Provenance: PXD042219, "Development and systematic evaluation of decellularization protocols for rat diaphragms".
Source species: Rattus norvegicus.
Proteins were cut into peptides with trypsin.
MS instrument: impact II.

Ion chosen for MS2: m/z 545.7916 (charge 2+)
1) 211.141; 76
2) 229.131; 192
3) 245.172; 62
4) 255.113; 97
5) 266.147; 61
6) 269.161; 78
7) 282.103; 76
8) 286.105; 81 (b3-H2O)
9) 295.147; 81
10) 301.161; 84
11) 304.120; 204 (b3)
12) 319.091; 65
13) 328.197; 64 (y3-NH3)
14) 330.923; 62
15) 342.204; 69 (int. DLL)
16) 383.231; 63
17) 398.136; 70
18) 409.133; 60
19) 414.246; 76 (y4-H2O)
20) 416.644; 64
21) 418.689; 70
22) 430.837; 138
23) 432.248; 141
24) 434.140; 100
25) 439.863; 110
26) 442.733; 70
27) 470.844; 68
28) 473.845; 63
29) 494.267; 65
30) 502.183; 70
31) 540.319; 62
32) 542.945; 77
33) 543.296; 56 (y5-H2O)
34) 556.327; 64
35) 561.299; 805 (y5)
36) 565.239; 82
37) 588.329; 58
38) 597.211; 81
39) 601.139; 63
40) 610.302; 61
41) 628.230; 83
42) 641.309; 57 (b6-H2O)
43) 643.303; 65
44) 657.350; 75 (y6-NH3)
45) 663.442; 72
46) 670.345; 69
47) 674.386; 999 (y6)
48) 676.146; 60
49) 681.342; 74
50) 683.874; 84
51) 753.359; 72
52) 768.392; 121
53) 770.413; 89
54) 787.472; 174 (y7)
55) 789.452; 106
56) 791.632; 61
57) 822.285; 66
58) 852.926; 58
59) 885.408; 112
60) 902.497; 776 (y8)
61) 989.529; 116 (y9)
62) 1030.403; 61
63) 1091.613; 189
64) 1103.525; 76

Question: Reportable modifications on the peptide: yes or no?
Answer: No.

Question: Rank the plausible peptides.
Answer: TSDLLESLGR
Posterior probability: 99%

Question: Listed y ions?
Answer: y5, y6, y7, y8 and y9.

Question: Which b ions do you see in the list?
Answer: b3.